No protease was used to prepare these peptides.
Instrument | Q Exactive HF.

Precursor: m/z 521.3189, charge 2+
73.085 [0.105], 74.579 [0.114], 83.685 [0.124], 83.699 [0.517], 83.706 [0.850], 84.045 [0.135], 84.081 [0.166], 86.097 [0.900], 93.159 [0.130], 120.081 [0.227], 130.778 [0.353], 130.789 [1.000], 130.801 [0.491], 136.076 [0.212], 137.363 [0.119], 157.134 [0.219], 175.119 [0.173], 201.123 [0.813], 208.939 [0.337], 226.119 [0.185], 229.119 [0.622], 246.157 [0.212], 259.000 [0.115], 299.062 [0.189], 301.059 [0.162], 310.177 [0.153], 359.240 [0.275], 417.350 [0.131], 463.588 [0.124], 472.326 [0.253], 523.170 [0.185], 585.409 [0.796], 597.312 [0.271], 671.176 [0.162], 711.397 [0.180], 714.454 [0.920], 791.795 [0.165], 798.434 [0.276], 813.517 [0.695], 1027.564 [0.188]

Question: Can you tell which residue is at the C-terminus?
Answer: Arginine, written R.

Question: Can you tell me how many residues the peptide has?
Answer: Length: 9 residues.

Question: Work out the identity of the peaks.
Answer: 175.119 (y1 +R) | 246.157 (y2 +A) | 359.240 (y3 +L) | 472.326 (y4 +L) | 585.409 (y5 +L) | 714.454 (y6 +E) | 813.517 (y7 +V) | 229.119 (b2 +EV) | 310.177 (b3-H2O) | 201.123 (a2) | 84.045 (imm. E-H2O) | 86.097 (imm. L/I)

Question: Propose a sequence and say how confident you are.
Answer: EVVELLLAR (99%)

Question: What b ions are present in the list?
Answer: b2.

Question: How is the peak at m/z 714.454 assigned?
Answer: Peak m/z 714.454 -> y6: the last 6 residues (ELLLAR), charge 1+.

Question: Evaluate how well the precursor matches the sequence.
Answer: Using the theoretical m/z of 521.3188, one obtains an error of +0.2 ppm.

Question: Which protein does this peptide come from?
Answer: Ankyrin repeat domain-containing protein 17 (ANKRD17, O75179), residues 1164 to 1172.